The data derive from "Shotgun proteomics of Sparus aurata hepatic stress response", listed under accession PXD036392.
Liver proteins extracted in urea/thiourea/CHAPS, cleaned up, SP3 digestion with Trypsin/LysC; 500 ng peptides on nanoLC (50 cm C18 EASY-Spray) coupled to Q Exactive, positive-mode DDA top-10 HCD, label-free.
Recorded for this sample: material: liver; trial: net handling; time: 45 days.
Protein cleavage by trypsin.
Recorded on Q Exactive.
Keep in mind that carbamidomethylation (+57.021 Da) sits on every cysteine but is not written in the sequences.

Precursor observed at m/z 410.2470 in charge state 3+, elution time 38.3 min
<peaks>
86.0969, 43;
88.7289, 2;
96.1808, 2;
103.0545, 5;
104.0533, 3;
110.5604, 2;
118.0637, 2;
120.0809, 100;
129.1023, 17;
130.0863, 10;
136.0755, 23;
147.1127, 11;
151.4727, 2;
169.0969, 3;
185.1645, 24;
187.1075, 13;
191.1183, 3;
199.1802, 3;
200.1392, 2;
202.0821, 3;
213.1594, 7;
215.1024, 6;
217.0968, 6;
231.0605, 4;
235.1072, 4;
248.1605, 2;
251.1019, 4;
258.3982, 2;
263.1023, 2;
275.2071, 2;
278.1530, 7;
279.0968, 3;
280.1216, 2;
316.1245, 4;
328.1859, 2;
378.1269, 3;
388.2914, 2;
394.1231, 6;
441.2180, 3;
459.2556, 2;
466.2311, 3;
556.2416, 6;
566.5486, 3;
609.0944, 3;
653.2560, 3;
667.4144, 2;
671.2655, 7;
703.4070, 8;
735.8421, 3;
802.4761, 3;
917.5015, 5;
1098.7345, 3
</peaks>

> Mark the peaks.
y1 +K	147.1127
y2 +K	275.2071
y3 +L	388.2914
y6 +SNN	703.4070
y7 +V	802.4761
y8 +D	917.5015
y8^2	459.2556
b2 +VL	213.1594
y1-H2O	129.1023
y1-NH3	130.0863
a2	185.1645
int SNN	316.1245
int LVD	328.1859
immonium L/I	86.0969

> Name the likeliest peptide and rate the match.
VLVDVSNNLKK
ID confidence: 99%

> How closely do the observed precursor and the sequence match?
Calc. m/z 410.2468, error +0.4 ppm.

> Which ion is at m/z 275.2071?
The annotation at m/z 275.2071 is y2, which stands for the last 2 residues (KK), charge 1+.